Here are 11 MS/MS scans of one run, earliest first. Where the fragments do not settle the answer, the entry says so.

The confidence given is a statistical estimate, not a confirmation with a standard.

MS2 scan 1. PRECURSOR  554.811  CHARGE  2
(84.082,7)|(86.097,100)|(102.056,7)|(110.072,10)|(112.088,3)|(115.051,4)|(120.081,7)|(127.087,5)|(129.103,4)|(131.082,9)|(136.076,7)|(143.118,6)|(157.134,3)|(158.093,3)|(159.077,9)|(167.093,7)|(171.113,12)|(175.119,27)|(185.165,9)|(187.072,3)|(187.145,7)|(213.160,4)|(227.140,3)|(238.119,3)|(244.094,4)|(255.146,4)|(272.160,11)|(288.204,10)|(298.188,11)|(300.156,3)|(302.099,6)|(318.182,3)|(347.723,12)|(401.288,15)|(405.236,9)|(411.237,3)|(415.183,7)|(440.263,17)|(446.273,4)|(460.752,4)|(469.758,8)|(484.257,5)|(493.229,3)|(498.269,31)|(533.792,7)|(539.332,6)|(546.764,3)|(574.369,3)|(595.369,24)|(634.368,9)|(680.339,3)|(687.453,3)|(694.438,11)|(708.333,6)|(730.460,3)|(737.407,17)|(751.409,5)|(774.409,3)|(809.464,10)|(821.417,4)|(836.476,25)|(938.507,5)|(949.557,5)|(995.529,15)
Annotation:
175.119	y1
288.204	y2
401.288	y3
595.369	y4
298.188	y4^2
694.438	y5
347.723	y5^2
809.464	y6
405.236	y6^2
938.507	y7
469.758	y7^2
995.529	y8
498.269	y8^2
171.113	b2
300.156	b3
415.183	b4
708.333	b6
821.417	b7
158.093	y1-NH3
460.752	y7-H2O^2
143.118	a2
272.160	a3
680.339	a6
159.077	internal GE-CO
187.072	internal GE
302.099	internal GED
86.097	imm L/I
102.056	imm E
110.072	imm H
112.088	imm R-NH3
What it could be:
1. LGEDVH(cam)LLR (confidence 0.90)

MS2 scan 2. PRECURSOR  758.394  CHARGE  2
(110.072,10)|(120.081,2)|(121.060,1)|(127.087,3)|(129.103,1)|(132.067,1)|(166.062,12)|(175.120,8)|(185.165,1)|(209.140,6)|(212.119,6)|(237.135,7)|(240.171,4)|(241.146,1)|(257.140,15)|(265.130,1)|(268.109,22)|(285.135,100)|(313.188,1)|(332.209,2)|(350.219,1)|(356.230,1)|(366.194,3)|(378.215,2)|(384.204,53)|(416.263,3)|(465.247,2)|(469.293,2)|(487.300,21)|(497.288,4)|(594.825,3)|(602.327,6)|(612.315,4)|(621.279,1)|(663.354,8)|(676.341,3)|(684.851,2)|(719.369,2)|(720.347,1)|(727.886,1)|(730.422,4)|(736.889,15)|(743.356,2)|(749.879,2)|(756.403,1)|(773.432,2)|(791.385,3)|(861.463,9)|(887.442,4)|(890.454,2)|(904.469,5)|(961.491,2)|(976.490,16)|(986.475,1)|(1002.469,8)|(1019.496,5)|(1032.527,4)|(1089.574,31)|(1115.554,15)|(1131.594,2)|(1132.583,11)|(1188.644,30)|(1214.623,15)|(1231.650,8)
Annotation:
175.120	y1
416.263	y4
773.432	y7
904.469	y8
1019.496	y9
1132.583	y10
1231.650	y11
285.135	b2
384.204	b3
497.288	b4
612.315	b5
743.356	b6
756.403	y7-NH3
378.215	y7-H2O^2
887.442	y8-NH3
1002.469	y9-NH3
1115.554	y10-NH3
1214.623	y11-NH3
676.341	y12-NH3^2
366.194	b3-H2O
257.140	a2
469.293	a4
749.879	p-NH3^2
209.140	internal HV-CO
237.135	internal HV
350.219	internal HVI
465.247	internal HVID
110.072	imm H
120.081	imm F
What it could be:
1. FHVIDMK(cam)DGGALR (confidence 0.40)
2. FHVIDMKD(cam)GGALR (confidence 0.20)
The peaks do not settle the modification site.

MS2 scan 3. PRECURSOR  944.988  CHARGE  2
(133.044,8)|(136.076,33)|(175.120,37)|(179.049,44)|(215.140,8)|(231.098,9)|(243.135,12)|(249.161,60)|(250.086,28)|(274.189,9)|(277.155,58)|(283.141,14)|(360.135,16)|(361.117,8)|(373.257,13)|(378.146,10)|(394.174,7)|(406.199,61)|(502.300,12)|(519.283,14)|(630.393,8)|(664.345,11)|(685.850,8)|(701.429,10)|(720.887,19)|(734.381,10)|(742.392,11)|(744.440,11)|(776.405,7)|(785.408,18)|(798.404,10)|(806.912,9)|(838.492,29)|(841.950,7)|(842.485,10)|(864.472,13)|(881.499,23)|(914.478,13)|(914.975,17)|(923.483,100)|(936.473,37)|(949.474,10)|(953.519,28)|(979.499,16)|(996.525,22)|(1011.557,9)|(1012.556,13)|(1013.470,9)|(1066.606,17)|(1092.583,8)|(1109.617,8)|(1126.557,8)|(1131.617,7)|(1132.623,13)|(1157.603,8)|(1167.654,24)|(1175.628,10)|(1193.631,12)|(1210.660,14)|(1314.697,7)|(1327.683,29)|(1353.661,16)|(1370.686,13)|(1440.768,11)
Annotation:
175.120	y1
274.189	y2
373.257	y3
502.300	y4
744.440	y6
881.499	y7
996.525	y8
1109.617	y9
1210.660	y10
1370.686	y11
685.850	y11^2
742.392	y12^2
806.912	y13^2
277.155	b2
406.199	b3
519.283	b4
864.472	y7-NH3
979.499	y8-NH3
1092.583	y9-NH3
1193.631	y10-NH3
1353.661	y11-NH3
798.404	y13-NH3^2
249.161	a2
936.473	p-NH3^2
215.140	internal TI
243.135	internal LE
133.044	imm C(cam)
136.076	imm Y
What it could be:
1. YLELC(cam)TIDHAK(carb)EVVR (confidence 0.60)

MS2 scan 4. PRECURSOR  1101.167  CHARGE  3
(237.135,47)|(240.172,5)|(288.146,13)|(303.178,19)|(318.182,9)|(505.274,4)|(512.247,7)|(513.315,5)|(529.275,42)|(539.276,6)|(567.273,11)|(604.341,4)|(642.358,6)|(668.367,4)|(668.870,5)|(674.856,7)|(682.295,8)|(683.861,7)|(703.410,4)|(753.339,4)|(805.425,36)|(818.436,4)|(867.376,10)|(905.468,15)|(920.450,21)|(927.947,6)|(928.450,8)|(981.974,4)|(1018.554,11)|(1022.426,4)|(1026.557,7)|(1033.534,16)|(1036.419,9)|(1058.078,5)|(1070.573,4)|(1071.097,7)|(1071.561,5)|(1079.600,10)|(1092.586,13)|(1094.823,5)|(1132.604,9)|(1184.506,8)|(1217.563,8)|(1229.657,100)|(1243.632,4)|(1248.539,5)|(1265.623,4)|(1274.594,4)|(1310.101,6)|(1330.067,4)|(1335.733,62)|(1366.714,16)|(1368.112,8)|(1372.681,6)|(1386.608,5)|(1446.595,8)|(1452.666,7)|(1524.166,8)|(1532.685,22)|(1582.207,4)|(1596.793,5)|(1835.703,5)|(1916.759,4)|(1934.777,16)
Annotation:
303.178	y2
529.275	y4
642.358	y5
805.425	y6
920.450	y7
1033.534	y8
1132.604	y9
1229.657	y10
1366.714	y11
683.861	y11^2
1596.793	y13
927.947	y15^2
1217.563	y20^2
1274.594	y21^2
1310.101	y22^2
1452.666	y25^2
1532.685	y26^2
1582.207	y27^2
237.135	b2
567.273	b5
682.295	b6
753.339	b7
867.376	b8
1184.506	b11
1446.595	b13
1934.777	b17
1036.419	b18^2
1248.539	b22^2
1330.067	b23^2
1386.608	b24^2
512.247	y4-NH3
674.856	y11-H2O^2
1524.166	y26-NH3^2
1916.759	b17-H2O
539.276	a5
1094.823	p-H2O^3
928.450	y15^2 iso1
What it could be:
1. HVC(cam)GLN(deam)ANSTEFDEETEHPVIDYIPEQR with an M+1 precursor (confidence 0.90)

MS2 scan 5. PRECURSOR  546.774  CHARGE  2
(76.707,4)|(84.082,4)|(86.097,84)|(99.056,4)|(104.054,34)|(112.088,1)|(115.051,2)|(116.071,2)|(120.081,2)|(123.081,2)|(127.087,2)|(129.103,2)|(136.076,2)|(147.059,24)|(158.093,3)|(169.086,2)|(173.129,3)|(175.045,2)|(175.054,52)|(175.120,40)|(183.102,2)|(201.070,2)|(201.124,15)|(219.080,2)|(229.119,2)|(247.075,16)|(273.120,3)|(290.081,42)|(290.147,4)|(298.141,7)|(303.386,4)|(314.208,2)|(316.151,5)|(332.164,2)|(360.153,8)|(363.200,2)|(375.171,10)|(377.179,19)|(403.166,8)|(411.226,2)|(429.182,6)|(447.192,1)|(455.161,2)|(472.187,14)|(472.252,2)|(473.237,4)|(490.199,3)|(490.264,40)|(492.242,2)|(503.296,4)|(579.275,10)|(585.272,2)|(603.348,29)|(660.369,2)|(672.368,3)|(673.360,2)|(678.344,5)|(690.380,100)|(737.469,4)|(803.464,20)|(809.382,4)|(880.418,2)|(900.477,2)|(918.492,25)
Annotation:
175.120	y1
290.147	y2
377.179	y3
490.264	y4
603.348	y5
690.380	y6
803.464	y7
918.492	y8
175.054	b1
290.081	b2
403.166	b3
490.199	b4
158.093	y1-NH3
273.120	y2-NH3
360.153	y3-NH3
472.252	y4-H2O
473.237	y4-NH3
672.368	y6-H2O
673.360	y6-NH3
900.477	y8-H2O
472.187	b4-H2O
585.272	b5-H2O
147.059	a1
375.171	a3
173.129	internal IS-CO
201.124	internal IS
229.119	internal DI
298.141	internal DIS-H2O
314.208	internal ISI
316.151	internal DIS
86.097	imm L/I
104.054	imm M
112.088	imm R-NH3
What it could be:
1. (carb)-MDISIISDR (confidence 0.90)

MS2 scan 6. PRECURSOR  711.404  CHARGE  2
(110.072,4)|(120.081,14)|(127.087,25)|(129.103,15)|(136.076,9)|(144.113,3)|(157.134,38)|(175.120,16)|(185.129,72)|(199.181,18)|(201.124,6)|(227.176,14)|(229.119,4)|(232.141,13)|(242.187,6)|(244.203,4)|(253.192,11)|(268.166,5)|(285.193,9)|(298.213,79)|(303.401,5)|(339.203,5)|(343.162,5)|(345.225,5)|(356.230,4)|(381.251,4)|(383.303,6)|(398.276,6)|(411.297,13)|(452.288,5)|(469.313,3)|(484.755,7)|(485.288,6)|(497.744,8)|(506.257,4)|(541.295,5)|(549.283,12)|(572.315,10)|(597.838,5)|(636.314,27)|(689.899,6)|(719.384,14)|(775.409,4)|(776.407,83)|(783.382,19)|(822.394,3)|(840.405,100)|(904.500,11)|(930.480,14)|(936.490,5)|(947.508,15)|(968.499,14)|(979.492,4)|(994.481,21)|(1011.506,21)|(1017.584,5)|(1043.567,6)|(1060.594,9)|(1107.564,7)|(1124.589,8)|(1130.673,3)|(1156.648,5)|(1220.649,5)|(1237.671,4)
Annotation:
175.120	y1
232.141	y2
345.225	y3
549.283	y5
636.314	y6
783.382	y7
840.405	y8
1011.506	y9
506.257	y9^2
1124.589	y10
1237.671	y11
185.129	b2
298.213	b3
411.297	b4
572.315	y6-CH4SO
719.384	y7-CH4SO
776.407	y8-CH4SO
822.394	y8-H2O
947.508	y9-CH4SO
994.481	y9-NH3
497.744	y9-NH3^2
1060.594	y10-CH4SO
1107.564	y10-NH3
1220.649	y11-NH3
157.134	a2
383.303	a4
199.181	internal IL-CO
227.176	internal IL
285.193	internal LK(carb)
398.276	internal LLK(carb)
120.081	imm F
What it could be:
1. AILLK(carb)GFSGM(ox)IGR (confidence 0.90)

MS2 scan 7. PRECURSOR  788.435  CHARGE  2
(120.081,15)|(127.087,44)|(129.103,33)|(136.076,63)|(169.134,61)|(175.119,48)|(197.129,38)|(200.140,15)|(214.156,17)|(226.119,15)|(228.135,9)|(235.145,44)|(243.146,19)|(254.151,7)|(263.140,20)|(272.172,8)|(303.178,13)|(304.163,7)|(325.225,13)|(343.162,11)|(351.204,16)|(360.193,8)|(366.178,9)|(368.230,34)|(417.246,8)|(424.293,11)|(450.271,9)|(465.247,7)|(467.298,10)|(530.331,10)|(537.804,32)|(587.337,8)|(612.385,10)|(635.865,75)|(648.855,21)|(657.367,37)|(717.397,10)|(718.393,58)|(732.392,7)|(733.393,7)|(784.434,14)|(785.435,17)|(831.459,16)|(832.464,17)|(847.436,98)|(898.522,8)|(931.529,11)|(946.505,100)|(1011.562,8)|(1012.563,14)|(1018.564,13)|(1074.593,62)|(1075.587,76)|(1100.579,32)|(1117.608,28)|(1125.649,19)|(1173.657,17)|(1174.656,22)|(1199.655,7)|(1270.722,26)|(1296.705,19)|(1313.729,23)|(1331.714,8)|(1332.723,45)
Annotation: no assignments
What it could be: no reliable match

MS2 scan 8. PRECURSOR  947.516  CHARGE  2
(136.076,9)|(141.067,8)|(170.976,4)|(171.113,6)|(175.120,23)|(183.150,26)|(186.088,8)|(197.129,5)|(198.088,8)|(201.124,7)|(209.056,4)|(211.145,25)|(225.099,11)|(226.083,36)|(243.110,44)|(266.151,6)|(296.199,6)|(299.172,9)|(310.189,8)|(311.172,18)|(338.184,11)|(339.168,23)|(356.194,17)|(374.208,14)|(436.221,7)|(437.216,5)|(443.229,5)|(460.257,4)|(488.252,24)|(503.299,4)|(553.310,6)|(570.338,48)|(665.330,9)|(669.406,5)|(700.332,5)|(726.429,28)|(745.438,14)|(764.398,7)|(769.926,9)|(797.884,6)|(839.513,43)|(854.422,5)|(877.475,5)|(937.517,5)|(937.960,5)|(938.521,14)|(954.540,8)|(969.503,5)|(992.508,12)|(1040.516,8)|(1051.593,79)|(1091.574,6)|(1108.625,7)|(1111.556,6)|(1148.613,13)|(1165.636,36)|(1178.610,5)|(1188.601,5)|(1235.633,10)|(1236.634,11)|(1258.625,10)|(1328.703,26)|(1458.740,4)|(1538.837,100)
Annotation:
175.120	y1
570.338	y5
669.406	y6
726.429	y7
839.513	y8
954.540	y9
1051.593	y10
1165.636	y11
1328.703	y12
1538.837	y14
769.926	y14^2
186.088	b1
243.110	b2
356.194	b3
553.310	y5-NH3
937.517	y9-NH3
1148.613	y11-NH3
225.099	b2-H2O
226.083	b2-NH3
338.184	b3-H2O
339.168	b3-NH3
436.221	b4-NH3
171.113	internal GI
183.150	internal IP-CO
197.129	internal VP
211.145	internal IP
299.172	internal LGQ
374.208	internal PLY
488.252	internal PLYN
700.332	internal PLYNPD
136.076	imm Y
What it could be:
1. (cam)-QGIPLYNPDIGVPLGQR (confidence 0.75)

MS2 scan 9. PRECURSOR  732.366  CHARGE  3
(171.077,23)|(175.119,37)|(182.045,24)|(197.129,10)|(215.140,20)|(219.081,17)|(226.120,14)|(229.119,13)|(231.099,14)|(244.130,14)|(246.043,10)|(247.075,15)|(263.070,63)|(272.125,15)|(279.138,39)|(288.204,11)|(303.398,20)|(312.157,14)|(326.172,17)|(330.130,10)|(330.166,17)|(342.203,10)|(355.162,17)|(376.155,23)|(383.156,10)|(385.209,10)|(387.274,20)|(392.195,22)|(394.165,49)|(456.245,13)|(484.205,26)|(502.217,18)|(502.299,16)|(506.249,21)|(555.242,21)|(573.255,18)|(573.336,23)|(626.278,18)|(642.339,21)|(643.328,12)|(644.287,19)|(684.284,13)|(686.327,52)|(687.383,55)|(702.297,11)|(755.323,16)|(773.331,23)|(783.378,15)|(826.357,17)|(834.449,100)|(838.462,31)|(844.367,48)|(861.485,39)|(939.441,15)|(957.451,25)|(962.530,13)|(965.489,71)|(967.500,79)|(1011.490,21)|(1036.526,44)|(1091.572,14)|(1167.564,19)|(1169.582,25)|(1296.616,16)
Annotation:
175.119	y1
288.204	y2
387.274	y3
502.299	y4
573.336	y5
687.383	y6
834.449	y7
965.489	y8
1036.526	y9
1167.564	y10
1296.616	y11
229.119	b3-H2O^2
686.327	b5-NH3
783.378	b6-NH3
392.195	b6-NH3^2
1011.490	b8-NH3
506.249	b8-NH3^2
312.157	internal DPV
326.172	internal LDP
What it could be:
1. (carb)-RQFLDPVEMAMFNADVIR (confidence 0.85)

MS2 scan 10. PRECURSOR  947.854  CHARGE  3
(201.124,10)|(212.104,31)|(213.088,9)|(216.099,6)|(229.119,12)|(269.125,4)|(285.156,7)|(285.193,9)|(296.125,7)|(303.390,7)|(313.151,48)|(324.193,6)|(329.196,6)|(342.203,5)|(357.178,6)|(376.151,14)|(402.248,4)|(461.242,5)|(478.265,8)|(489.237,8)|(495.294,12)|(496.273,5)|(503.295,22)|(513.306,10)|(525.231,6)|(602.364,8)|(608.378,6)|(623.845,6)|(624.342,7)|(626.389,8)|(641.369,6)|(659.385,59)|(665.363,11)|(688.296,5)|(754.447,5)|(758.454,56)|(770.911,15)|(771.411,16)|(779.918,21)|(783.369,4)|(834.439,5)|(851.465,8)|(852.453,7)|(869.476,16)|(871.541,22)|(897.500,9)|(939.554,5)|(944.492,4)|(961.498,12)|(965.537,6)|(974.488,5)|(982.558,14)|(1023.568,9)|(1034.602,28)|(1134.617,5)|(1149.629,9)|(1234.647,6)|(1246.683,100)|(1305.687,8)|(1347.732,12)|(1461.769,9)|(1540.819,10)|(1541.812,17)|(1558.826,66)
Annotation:
402.248	y3
503.295	y4
602.364	y5
659.385	y6
758.454	y7
871.541	y8
1034.602	y9
1149.629	y10
1246.683	y11
623.845	y11^2
1347.732	y12
1461.769	y13
1558.826	y14
779.918	y14^2
229.119	b2
342.203	b3
513.306	b4
626.389	b5
754.447	b6
869.476	b7
982.558	b8
641.369	y6-H2O
665.363	y12-H2O^2
1540.819	y14-H2O
1541.812	y14-NH3
770.911	y14-H2O^2
771.411	y14-NH3^2
324.193	b3-H2O
495.294	b4-H2O
608.378	b5-H2O
851.465	b7-H2O
852.453	b7-NH3
965.537	b8-NH3
201.124	a2
212.104	internal PN
213.088	internal PD
216.099	internal NT
285.193	internal LK(carb)
313.151	internal PNT
357.178	internal LQD
376.151	internal PDY
489.237	internal PDYI
525.231	internal PNTPD
688.296	internal PNTPDY
624.342	y11^2 iso1
What it could be:
1. EVLK(carb)LQDITSIPNTPDYIVGVTNIR (confidence 0.90)

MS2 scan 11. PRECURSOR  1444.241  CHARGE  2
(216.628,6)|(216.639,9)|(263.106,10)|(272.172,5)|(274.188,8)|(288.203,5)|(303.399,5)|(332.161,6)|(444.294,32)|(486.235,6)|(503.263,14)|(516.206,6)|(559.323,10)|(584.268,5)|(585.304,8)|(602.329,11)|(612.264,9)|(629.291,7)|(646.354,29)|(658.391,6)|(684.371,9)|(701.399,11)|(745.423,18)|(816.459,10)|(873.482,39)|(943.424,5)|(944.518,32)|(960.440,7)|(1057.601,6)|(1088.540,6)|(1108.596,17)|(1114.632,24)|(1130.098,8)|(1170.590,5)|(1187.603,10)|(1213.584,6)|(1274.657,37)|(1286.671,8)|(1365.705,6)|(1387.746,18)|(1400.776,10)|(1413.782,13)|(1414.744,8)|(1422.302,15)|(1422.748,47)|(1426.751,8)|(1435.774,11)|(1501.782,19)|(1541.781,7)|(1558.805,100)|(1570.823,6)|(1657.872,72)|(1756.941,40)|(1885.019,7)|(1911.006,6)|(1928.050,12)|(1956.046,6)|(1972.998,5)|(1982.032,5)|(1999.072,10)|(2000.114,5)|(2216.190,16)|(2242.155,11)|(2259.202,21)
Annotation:
274.188	y2
444.294	y4
559.323	y5
646.354	y6
745.423	y7
816.459	y8
873.482	y9
944.518	y10
1057.601	y11
1114.632	y12
1274.657	y13
1387.746	y14
1501.782	y15
1558.805	y16
1657.872	y17
1756.941	y18
1928.050	y19
1999.072	y20
2259.202	y22
1130.098	y22^2
629.291	b6
960.440	b9
1541.781	y16-NH3
1911.006	y19-NH3
612.264	b6-NH3
943.424	b9-NH3
1213.584	b11-NH3
332.161	internal PYA
503.263	internal PYAK(carb)
602.329	internal PYAK(carb)V
701.399	internal PYAK(carb)VV
What it could be:
1. ITNNGEPYAK(carb)VVGNLC(cam)GLAGAVSDAVVR (confidence 0.90)

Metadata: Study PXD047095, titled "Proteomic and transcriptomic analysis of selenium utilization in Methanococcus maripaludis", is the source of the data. Species of origin: Methanococcus maripaludis. Sample conditions: strain: JJ (DSM 2067); genome: CP026606; material: cells; medium: McSe medium. Protein cleavage by trypsin. MS2 spectra: HCD, acquired on Q Exactive.